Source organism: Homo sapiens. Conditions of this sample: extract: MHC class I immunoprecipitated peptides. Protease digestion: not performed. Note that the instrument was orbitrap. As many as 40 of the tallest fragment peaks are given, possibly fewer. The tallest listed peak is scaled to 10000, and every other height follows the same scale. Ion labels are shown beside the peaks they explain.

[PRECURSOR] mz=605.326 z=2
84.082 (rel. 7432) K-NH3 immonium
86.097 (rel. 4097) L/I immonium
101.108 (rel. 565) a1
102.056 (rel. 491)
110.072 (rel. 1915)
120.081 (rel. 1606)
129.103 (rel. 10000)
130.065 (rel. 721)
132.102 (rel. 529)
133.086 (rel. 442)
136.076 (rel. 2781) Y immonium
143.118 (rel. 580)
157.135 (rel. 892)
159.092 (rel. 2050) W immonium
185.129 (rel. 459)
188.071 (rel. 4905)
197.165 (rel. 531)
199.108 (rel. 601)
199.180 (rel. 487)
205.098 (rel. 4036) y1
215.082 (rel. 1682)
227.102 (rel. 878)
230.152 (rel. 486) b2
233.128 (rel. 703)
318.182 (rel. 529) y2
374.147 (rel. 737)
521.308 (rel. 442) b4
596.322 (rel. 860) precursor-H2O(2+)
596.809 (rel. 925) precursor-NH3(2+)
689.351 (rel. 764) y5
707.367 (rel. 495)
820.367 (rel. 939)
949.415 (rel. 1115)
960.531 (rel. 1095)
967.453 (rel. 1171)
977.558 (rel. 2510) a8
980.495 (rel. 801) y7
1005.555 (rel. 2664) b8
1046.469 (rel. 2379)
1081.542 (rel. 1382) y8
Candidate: KTYKWQGLW
Confidence in the match: near certain
Modifications: none
Chemical formula: C60H84N14O13
Calculated mass: 1208.6342 Da
Cleavages seen: 5 of 8
Residues the ladder does not order: Y3-K4, W5-G7
Likely also present: YPEGFEIHSM (2+), giving y3 374.147, y7 820.367, y8 949.415, y9 1046.469